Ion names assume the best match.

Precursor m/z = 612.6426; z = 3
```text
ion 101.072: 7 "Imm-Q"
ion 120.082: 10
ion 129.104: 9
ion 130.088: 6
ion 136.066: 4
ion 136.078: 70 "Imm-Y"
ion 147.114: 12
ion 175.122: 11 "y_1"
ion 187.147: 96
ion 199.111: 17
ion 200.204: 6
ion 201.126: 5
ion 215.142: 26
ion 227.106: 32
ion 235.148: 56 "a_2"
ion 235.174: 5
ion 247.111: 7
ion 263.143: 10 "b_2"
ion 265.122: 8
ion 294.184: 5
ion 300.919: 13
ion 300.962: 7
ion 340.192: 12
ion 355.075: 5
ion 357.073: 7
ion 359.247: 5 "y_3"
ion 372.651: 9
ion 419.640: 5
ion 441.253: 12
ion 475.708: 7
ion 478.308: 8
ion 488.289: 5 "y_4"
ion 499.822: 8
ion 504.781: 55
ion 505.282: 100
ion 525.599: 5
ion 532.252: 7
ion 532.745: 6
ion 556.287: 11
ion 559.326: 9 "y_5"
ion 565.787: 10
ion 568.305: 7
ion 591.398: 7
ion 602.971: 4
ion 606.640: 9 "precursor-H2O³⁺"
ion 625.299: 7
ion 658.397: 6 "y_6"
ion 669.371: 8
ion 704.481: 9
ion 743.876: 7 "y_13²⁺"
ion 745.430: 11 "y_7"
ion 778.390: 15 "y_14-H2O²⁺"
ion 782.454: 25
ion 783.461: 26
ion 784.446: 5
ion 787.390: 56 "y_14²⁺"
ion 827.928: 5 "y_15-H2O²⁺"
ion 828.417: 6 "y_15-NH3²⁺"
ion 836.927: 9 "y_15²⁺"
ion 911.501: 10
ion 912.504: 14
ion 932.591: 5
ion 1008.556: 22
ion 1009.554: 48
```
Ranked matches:
1) YVSLQDAYLSVAEALR with a calcium ion in place of two protons (+37.947 Da); the site is not settled (90%)
Species: Brochothrix thermosphacta
Precursor neutral mass: 1834.906 Da

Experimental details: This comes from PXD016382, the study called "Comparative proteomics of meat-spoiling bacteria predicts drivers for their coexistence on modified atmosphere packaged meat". Sample conditions: material: bacterial cells; medium: meat simulation medium; time: exponential growth phase. Protein digestion was performed with trypsin. Recorded with HCD fragmentation (instrument: Q Exactive HF-X).